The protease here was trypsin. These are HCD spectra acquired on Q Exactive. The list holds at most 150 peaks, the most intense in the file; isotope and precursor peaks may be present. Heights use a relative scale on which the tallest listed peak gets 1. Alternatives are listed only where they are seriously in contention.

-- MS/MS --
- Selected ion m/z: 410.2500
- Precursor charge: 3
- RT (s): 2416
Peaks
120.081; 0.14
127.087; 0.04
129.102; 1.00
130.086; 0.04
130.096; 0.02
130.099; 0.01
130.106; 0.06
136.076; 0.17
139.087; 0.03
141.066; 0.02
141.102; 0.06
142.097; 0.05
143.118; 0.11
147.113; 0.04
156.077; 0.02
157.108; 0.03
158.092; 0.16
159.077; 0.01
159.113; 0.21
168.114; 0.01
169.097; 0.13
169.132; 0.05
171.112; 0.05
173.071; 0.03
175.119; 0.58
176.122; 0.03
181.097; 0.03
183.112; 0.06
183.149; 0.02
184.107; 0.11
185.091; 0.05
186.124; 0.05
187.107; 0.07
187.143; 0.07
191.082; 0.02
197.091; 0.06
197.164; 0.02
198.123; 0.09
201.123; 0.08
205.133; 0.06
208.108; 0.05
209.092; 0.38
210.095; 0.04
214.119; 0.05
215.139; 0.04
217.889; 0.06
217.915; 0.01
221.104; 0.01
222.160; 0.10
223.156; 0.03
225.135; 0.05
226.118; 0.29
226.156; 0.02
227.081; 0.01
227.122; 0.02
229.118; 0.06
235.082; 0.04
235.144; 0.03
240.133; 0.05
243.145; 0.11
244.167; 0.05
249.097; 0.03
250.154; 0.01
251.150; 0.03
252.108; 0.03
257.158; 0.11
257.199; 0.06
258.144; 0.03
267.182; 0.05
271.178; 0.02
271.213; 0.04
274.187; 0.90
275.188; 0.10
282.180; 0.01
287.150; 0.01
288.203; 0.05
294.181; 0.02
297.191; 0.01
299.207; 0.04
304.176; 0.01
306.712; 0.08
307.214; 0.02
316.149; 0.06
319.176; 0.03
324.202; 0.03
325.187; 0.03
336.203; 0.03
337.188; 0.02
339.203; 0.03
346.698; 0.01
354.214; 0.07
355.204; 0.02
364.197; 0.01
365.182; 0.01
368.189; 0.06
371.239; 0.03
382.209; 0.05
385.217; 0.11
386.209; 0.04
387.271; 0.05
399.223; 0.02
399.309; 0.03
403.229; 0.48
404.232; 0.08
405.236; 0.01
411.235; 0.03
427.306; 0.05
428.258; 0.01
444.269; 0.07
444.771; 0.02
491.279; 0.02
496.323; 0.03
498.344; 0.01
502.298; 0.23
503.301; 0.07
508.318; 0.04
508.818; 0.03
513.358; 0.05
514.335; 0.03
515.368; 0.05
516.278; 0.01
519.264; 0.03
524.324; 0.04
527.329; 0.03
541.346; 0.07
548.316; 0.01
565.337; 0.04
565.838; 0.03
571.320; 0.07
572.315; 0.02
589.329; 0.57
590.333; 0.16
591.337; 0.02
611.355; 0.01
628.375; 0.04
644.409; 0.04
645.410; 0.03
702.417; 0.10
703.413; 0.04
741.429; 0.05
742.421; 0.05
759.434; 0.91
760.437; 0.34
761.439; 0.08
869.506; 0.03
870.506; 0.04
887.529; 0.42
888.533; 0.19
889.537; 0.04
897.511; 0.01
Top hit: VNKKGISVEVR
ID confidence: very high, 99%
Could also be: n/a
Mods: none; Chemical formula: C53H97N17O16; Monoisotopic mass: 1227.7299 Da; Error: -1.4 ppm; Share of listed intensity explained: 59%; Backbone bonds with an ion: 10 of 10; Measured neutral mass: 1227.728 Da
Interpreted peaks: y_1 = 175.119 | y_2 = 274.187 | y_3 = 403.229 | y_4 = 502.298 | y_5 = 589.329 | y_6 = 702.417 | y_7 = 759.434 | y_8 = 887.529 | y_8^2 = 444.269 | y_9^2 = 508.318 | y_10^2 = 565.337 | b_2 = 214.119 | b_5 = 527.329 | y_1-H2O = 157.108 | y_1-NH3 = 158.092 | y_2-NH3 = 257.158 | y_3-H2O = 385.217 | y_5-H2O = 571.320 | y_7-H2O = 741.429 | y_8-NH3 = 870.506 | b_2-NH3 = 197.091 | b_3-H2O = 324.202 | b_3-NH3 = 325.187 | a_2 = 186.124 | int(GI-CO) = 143.118 | int(SV-CO) = 159.113 | int(SV-H2O) = 169.097 | int(GI) = 171.112 | int(IS-H2O) = 183.112 | int(SV) = 187.107 | int(IS) = 201.123 | int(VE) = 229.118 | int(GIS-H2O) = 240.133 | int(NK) = 243.145 | int(GIS) = 258.144 | int(KGI) = 299.207 | int(SVE) = 316.149 | int(NKK) = 371.239 | int(NKKG) = 428.258 | y_1 13C = 176.122 | y_2 13C = 275.188 | y_3 13C = 404.232 | y_3 13C2 = 405.236 | y_8^2 13C = 444.771 | y_4 13C = 503.301 | y_9^2 13C = 508.818 | y_10^2 13C = 565.838 | y_5 13C = 590.333 | y_5 13C2 = 591.337 | y_7 13C = 760.437 | y_7 13C2 = 761.439 | y_8 13C = 888.533 | y_8 13C2 = 889.537